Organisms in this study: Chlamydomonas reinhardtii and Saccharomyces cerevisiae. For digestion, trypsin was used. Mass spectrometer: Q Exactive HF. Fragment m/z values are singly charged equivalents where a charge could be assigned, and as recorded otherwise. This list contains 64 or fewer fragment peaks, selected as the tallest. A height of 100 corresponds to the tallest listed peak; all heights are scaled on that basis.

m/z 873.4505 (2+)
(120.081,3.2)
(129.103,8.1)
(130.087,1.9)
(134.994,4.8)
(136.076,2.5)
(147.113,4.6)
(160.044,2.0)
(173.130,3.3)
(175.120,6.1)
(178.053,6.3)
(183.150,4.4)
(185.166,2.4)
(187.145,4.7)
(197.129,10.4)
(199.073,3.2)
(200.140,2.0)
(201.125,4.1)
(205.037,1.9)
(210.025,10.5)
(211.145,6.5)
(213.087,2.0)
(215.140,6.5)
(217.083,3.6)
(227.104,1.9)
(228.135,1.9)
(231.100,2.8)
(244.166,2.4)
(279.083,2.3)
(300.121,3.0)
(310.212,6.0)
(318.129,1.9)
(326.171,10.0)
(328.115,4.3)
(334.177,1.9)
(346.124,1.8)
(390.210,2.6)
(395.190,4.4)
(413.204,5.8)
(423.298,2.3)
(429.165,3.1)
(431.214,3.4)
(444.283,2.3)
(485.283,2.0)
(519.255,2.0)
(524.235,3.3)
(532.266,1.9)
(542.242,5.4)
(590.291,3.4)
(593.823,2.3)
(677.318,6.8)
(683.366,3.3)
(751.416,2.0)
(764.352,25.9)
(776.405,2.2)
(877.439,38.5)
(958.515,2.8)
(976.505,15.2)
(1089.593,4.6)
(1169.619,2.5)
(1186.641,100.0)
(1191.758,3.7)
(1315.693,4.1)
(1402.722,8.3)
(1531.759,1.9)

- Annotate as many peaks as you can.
  175.120 = y1 +R, 390.210 = y3 +QS, 519.255 = y4 +E, 590.291 = y5 +A, 677.318 = y6 +S, 764.352 = y7 +S, 877.439 = y8 +L, 976.505 = y9 +V, 1089.593 = y10 +L, 1186.641 = y11 +P, 593.823 = y11^2+, 1315.693 = y12 +E, 1402.722 = y13 +S, 1531.759 = y14 +E, 215.140 = b2 +LT, 431.214 = b4 +ES, 1169.619 = y11-NH3, 197.129 = b2-H2O, 326.171 = b3-H2O, 413.204 = b4-H2O, 542.242 = b5-H2O, 187.145 = a2, 173.130 = int. LS-CO, 183.150 = int. PL-CO, 199.073 = int. ES-H2O, 201.125 = int. LS, 211.145 = int. PL, 213.087 = int. TE-H2O, 217.083 = int. ES, 227.104 = int. EP, 231.100 = int. TE, 300.121 = int. TES-H2O, 310.212 = int. PLV, 318.129 = int. TES, 328.115 = int. ESE-H2O, 346.124 = int. ESE, 423.298 = int. PLVL

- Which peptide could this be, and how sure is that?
  LTESEPLVLSSAEQSR - 99%